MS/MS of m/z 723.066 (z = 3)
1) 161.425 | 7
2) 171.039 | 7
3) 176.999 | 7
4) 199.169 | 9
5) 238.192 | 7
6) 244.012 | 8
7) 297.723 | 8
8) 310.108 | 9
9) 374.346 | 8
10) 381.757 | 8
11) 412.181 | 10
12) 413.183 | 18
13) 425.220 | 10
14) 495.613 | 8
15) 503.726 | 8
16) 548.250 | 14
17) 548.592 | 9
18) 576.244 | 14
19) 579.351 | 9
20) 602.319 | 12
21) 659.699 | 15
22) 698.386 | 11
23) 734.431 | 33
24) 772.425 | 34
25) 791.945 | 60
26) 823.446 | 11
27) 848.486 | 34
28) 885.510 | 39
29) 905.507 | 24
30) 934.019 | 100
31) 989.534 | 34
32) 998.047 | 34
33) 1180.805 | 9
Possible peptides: {"ATQGNIDAIREILGLAQEVR": "90%"}
Mods: none | Monoisotopic mass: 2166.1757 Da | Explained intensity: 66% | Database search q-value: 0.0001 | Protein match: Pyruvate ferredoxin/flavodoxin oxidoreductase family protein (MSMEG_5100, A0R2G2) | Species: Mycolicibacterium smegmatis
Interpreted peaks: 602.32 is y5 | 772.43 is y7 +GL | 885.51 is y8 +L | 734.43 is y13^2 | 791.95 is y14^2 +D | 848.49 is y15^2 +I | 905.51 is y16^2 +N | 934.02 is y17^2 +G | 998.05 is y18^2 +Q | 698.39 is b13^2 | 989.53 is y18-17^2

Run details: The sample originates from Mycolicibacterium smegmatis. Recorded for this sample: material: cells; genotype: ApeB-FLAG; treatment: anhydrotetracycline induction; dose: 10 ng/mL anhydrotetracycline; time: stationary phase (24 h); medium: Middlebrook 7H9 with 0.2% glycerol and 0.05% Tween 80; extract: anti-FLAG immunoprecipitation eluate. The enzyme used for digestion was trypsin. Measured on Orbitrap Fusion Lumos (HCD).